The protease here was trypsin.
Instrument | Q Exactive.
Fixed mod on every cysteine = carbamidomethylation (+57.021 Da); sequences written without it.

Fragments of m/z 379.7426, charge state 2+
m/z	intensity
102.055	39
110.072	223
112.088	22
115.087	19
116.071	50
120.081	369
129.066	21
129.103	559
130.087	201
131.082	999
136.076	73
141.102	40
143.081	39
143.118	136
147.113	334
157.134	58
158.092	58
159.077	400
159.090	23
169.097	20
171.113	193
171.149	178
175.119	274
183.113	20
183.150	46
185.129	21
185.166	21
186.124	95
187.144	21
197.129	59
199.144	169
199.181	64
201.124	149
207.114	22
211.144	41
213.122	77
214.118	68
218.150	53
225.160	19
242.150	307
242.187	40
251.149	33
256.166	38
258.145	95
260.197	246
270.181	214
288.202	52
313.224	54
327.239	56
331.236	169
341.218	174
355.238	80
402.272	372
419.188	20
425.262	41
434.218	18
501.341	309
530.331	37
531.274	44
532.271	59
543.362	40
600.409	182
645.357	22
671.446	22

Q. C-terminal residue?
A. K = lysine.

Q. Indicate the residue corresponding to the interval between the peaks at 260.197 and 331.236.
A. Observed difference: 71.039. Matching residue: alanine (A). Residue mass: 71.037.

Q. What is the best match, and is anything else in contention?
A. SAVVAALK
Posterior probability: 99%
Alternatives: none close

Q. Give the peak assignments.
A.
  147.113 y1 +K
  260.197 y2 +L
  331.236 y3 +A
  402.272 y4 +A
  501.341 y5 +V
  600.409 y6 +V
  671.446 y7 +A
  159.077 b2 +SA
  258.145 b3 +V
  129.103 y1-H2O
  130.087 y1-NH3
  242.187 y2-H2O
  313.224 y3-H2O
  131.082 a2
  115.087 int. AA-CO
  143.081 int. AA
  143.118 int. AV-CO
  157.134 int. AL-CO
  171.113 int. AV
  171.149 int. VV-CO
  185.129 int. AL
  199.144 int. VV
  242.150 int. VAA
  256.166 int. AAL
  270.181 int. AVV
  341.218 int. AVVA

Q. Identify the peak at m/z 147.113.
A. At m/z 147.113 the ion is y1, which denotes the last residue (K), charge 1+.

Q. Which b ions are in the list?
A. b2 and b3.

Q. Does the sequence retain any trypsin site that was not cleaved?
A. No.

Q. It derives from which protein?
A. RNA-binding La domain-containing protein (NCU08295, Q7SA91), residues 134 to 141.